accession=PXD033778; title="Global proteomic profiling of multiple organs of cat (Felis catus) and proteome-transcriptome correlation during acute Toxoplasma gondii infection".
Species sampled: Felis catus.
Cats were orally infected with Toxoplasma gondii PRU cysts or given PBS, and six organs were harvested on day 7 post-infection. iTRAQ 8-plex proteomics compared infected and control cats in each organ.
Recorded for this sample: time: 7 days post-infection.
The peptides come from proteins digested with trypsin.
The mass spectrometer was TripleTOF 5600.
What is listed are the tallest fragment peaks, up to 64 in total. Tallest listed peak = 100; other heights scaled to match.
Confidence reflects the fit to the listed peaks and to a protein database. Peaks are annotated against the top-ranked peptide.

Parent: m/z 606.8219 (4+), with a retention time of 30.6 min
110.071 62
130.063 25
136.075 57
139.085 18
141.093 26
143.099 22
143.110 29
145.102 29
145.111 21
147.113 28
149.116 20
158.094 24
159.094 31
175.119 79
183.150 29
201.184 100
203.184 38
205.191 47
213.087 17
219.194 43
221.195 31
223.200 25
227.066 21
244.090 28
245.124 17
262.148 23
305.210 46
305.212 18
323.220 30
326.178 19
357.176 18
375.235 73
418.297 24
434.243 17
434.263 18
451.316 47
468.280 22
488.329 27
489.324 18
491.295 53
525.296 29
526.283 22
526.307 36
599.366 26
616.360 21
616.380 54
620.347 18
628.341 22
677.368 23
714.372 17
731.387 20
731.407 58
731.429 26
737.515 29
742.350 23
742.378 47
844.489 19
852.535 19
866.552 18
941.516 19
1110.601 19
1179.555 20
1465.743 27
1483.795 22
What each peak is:
  175.119 y1 +R
  262.148 y2 +S
  375.235 y3 +I
  616.380 y5 +QL
  731.407 y6 +D
  844.489 y7 +L
  737.515 b1 +(itraq8)-K(itraq8)
  866.552 b2 +E
  491.295 b3^2 +D
  620.347 b5^2 +EE
  742.378 b7^2 +ED
  158.094 y1-NH3
  245.124 y2-NH3
  714.372 y6-NH3
  1465.743 b7-H2O
  357.176 internal LDQ
  305.212 cleaved tag
Candidate peptides:
#1 (itraq8)-K(itraq8)EDEEEDPLDQLISR: 99%
Mods: an iTRAQ 8-plex tag on the N-terminus and an iTRAQ 8-plex tag on K1
Chemical formula: C89[13C]14H170N26[15N]2O38
Precursor error: -2.3 ppm
Explained intensity: 30%
Cleavages seen: 11 of 14
Organism: Felis catus
Precursor neutral mass: 2423.258 Da
Order not fixed by the main ion series: E6-D7, Q11-L12